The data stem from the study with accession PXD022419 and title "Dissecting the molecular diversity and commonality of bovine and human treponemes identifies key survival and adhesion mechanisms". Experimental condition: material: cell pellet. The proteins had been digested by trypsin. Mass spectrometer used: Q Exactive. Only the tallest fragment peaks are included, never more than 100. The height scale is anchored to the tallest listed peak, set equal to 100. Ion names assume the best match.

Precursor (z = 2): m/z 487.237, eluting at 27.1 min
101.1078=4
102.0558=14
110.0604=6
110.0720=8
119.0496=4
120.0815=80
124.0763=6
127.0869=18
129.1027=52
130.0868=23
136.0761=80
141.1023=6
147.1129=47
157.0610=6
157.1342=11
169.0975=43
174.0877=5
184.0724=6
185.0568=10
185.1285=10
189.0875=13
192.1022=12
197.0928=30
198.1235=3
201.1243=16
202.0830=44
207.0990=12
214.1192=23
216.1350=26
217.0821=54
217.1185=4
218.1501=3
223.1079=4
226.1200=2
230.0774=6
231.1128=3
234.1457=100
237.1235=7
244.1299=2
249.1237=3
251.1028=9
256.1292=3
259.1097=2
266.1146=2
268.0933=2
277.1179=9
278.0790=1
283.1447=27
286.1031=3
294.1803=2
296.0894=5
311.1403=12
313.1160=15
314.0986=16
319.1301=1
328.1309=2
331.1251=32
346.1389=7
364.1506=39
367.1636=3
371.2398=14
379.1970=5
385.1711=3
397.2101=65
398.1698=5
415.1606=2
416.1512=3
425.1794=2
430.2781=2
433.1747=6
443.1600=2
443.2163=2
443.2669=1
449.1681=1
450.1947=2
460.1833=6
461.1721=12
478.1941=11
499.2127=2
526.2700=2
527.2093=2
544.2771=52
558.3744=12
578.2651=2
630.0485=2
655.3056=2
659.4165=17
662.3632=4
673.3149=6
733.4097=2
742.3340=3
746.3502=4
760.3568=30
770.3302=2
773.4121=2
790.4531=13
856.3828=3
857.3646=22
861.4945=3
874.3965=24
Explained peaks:
147.11,y1 +K
234.15,y2 +S
397.21,y3 +Y
544.28,y4 +F
673.31,y5 +E
760.36,y6 +S
874.40,y7 +N
214.12,b2 +VN
129.10,y1-H2O
130.09,y1-NH3
216.14,y2-H2O
217.12,y2-NH3
379.20,y3-H2O
526.27,y4-H2O
655.31,y5-H2O
742.33,y6-H2O
856.38,y7-H2O
857.36,y7-NH3
197.09,b2-NH3
283.14,b3-H2O
174.09,int NS-CO
184.07,int NS-H2O
189.09,int SE-CO
202.08,int NS
217.08,int SE
223.11,int YS-CO
249.12,int EF-CO
251.10,int YS
259.11,int EF-H2O
277.12,int EF
311.14,int FY
313.12,int NSE-H2O
331.13,int NSE
346.14,int SEF-H2O
364.15,int SEF
398.17,int FYS
478.19,int NSEF
101.11,imm. K
102.06,imm. E
120.08,imm. F
136.08,imm. Y
What it could be:
  VNSEFYSK [99%]
Calculated mass: 972.4553 Da | Share of listed intensity explained: 73% | Cleavages seen: 7 of 7 | Order not fixed by the main ion series: none